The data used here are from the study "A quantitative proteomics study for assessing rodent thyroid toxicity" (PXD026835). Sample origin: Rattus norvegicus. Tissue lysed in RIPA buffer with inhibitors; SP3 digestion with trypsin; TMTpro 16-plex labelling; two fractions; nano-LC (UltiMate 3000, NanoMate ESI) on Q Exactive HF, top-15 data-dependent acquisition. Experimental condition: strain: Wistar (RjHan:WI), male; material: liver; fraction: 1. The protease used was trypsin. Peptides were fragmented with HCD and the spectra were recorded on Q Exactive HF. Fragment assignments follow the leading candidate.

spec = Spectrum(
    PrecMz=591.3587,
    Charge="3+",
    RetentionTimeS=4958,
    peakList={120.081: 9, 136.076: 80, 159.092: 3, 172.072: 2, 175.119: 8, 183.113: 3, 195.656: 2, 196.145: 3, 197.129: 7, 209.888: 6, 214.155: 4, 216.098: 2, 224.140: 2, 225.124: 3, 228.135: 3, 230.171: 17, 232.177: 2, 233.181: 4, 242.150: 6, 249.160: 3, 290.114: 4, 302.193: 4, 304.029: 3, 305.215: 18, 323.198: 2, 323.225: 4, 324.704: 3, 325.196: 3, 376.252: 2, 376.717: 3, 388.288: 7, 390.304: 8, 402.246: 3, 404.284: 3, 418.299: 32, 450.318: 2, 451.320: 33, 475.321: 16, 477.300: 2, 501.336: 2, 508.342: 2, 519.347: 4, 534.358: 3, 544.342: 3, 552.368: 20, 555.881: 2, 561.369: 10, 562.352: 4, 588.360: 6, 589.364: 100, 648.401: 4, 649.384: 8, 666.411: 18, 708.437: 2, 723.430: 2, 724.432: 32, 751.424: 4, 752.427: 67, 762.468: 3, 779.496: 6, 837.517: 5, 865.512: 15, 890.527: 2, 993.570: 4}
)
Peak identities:
y1+ +K[TMTpro]	451.32
y2+ +T	552.37
y3+ +N	666.41
y4+ +L	779.50
b1+ +[TMTpro]-I	418.30
b2+ +G	475.32
b3+ +N	589.36
b4+ +Y	752.43
b5+ +L	865.51
b6+ +Q	993.57
y2-H2O+	534.36
y3-H2O+	648.40
y3-H2O++	324.70
y3-NH3++	325.20
y4-NH3+	762.47
y5-NH3+	890.53
a1+	390.30
a3+	561.37
a4+	724.43
a5+	837.52
int GN	172.07
int LQ-CO	214.16
int NT	216.10
int LN	228.14
int LQ	242.15
imm. Y	136.08
tag ion	305.22
Candidate: [TMTpro]-IGNYLQLNTK[TMTpro]
Conf.: 0.99
Formula: C68[13C]14H136N16[15N]4O22 | Monoisotopic mass: 1771.0489 Da | Mass error: +3.0 ppm | Explained intensity: 77% | Backbone bonds with an ion: 9 of 9 | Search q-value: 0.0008 | Neutral mass: 1771.054 Da | Peptide ends: one end was not made by the enzyme | Residues whose order the peaks leave open: none